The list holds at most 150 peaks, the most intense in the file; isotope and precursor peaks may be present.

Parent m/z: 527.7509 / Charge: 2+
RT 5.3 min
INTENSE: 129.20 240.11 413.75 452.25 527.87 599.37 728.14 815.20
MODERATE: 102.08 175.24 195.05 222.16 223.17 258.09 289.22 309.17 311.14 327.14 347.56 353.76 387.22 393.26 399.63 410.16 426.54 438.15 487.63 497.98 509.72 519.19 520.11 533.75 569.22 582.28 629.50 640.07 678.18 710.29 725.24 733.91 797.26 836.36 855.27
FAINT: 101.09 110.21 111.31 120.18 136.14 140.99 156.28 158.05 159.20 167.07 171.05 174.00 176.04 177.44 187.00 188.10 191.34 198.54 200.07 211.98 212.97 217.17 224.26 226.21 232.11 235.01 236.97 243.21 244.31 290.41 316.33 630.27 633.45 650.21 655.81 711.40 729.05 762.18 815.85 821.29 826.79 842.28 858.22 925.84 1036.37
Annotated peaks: 175.24: y1, 289.22: y2, 452.25: y3, 599.37: y4, 728.14: y5, 815.20: y6, 240.11: b2, 327.14: b3, 158.05: y1-NH3, 582.28: y4-NH3, 710.29: y5-H2O, 797.26: y6-H2O, 222.16: b2-H2O, 309.17: b3-H2O, 438.15: b4-H2O, 120.18: immonium F, 136.14: immonium Y, 729.05: y5 13C
Peptide: (pyro)-QKSEFYNR
How sure: 99%
Molecular formula: C47H67N13O15 | Error: -0.7 ppm | Explained intensity: 46% | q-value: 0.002 | Order not shown by the fragments: Q1-K2

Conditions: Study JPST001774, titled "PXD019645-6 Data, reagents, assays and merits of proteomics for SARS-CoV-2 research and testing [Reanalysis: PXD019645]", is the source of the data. Peptides were produced with trypsin as the protease. Tandem mass spectra were obtained on Orbitrap Fusion Lumos. MS2 resolution: low (0.5 m/z tolerance).